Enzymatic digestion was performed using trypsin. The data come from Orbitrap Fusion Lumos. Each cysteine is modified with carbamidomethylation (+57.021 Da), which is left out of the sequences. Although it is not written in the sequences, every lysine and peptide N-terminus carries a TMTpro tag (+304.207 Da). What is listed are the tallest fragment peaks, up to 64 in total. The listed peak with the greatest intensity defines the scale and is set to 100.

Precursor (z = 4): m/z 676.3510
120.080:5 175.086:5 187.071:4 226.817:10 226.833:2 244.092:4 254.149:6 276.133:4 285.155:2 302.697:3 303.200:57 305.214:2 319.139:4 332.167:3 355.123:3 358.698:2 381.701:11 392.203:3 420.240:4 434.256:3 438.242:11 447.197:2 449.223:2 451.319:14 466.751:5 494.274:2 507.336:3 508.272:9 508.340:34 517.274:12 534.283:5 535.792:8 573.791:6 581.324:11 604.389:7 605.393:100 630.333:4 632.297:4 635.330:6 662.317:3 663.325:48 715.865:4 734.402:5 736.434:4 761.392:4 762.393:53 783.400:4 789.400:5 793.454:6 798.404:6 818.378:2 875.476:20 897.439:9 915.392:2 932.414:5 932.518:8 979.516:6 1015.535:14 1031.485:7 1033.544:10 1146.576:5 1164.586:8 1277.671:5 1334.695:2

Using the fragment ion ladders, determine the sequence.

Since the precursor at m/z 676.3510 has charge 4+, its neutral mass is 2701.375 Da.

y series | from C-terminus | start H2O + H+ (19.018):
y1 451.319: +432.301 = K(+304.21)
y2 508.340: +57.021 = G
y3 605.393: +97.053 = P
y4 736.434: +131.041 = M
y5 793.454: +57.020 = G
y? 979.516: +186.062 = a gap (could be W, or A + D, or E + G, in either order)
Taking the last y ion from MH+ leaves 1722.87 = an unassigned stretch

b series, read from the N-terminus, beginning at a proton (1.007):
b1 420.240: +419.233 = D with the terminal +304.21
b2 534.283: +114.043 = N
b3 663.325: +129.042 = E
b4 762.393: +99.068 = V
b5 875.476: +113.083 = L/I
b7 1033.544: +158.068 = a gap (could be A + S, or G + T, in either order)
b8 1164.586: +131.042 = M
b9 1277.671: +113.085 = L/I
b10 1334.695: +57.024 = G

b 1334.695 plus y 979.516 differs from the neutral mass plus two protons by 389.18 = an unassigned stretch

Combined: DNEVL[158.068]MLG[389.18][186.062]GMPGK. These steps give only the mass of each gap. Read L as L or I.

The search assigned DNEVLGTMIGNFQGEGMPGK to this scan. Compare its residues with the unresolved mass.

The gap of 158.068 is GT, calculated 158.069.
The gap of 389.18 is NFQ, calculated 389.170.
The gap of 186.062 is GE, calculated 186.064.
Whole peptide: calculated 2701.370 Da, measured 2701.375.

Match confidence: 0.99
Peak annotations: 605.393 y3; 303.200 y3^2; 762.393 b4; 663.325 b3; 508.340 y2; 875.476 b5; 451.319 y1; 1015.535 b7-H2O; 1033.544 b7; 1164.586 b8; 979.516 y7; 793.454 y5; 635.330 a3; 1277.671 b9; 734.402 a4; 534.283 b2; 120.080 immonium F; 1146.576 b8-H2O; 276.133 internal FQ; 319.139 internal GNF; 761.392 y12-NH3^2; 187.071 internal GE; 244.092 internal NE; 420.240 b1; 736.434 y4; 447.197 internal GNFQ; 305.214 whole tag; 1334.695 b10; 285.155 internal IGN